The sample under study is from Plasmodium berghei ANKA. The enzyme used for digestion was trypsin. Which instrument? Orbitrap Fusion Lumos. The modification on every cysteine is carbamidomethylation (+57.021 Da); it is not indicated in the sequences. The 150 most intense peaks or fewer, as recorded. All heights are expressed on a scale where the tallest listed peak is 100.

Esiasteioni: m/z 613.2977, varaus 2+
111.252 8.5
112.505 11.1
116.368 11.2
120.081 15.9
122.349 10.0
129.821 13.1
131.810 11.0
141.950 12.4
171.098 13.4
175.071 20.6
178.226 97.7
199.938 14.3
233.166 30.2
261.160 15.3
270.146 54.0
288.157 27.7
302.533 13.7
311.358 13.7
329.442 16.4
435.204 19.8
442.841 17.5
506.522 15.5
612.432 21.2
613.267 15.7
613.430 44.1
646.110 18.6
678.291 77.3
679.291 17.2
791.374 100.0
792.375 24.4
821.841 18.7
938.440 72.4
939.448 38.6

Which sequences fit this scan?
SSLFINECQK (prob. 0.99)

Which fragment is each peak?
435.20 [y3] | 678.29 [y5] | 791.37 [y6] | 938.44 [y7] | 175.07 [b2] | 288.16 [b3] | 270.15 [b3-H2O] | 233.17 [LF-CO internal] | 261.16 [LF internal] | 120.08 [imm F] | 679.29 [y5 13C] | 792.38 [y6 13C] | 939.45 [y7 13C]

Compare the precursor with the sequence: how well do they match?
The deviation from the calculated m/z of 613.2977 is 0.0 ppm.